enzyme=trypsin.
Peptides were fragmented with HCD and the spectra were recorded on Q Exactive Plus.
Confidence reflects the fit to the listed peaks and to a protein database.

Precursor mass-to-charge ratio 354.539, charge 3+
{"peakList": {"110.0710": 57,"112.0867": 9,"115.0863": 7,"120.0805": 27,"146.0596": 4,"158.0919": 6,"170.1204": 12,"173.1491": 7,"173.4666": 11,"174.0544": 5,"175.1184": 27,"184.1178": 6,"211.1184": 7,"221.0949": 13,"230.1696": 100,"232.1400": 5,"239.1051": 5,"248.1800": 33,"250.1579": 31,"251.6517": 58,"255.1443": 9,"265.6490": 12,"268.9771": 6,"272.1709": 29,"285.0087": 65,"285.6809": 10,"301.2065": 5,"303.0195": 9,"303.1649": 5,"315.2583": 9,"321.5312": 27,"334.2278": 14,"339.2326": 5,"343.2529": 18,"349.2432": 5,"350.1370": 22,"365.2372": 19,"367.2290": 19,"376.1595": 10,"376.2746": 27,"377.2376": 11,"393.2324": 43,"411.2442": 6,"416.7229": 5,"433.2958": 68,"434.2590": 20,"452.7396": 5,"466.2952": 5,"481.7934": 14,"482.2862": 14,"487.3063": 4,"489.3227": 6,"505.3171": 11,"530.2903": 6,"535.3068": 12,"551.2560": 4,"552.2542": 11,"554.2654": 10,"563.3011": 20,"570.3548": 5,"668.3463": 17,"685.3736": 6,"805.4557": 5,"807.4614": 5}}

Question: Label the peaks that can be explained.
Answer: 175.1184 [y1 +R]; 272.1709 [y2 +P]; 250.1579 [y4(2+) +AR]; 685.3736 [y6 +GE]; 377.2376 [b1 +(tmt)-F]; 434.2590 [b2 +G]; 563.3011 [b3 +E]; 158.0919 [y1-NH3]; 255.1443 [y2-NH3]; 411.2442 [y3-NH3]; 482.2862 [y4-NH3]; 668.3463 [y6-NH3]; 349.2432 [a1]; 535.3068 [a3]; 112.0867 [Imm-R-NH3]; 120.0805 [Imm-F]; 230.1696 [whole tag]

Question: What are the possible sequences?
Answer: (tmt)-FGEARPR 99%

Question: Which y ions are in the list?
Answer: y1, y2, y4 and y6.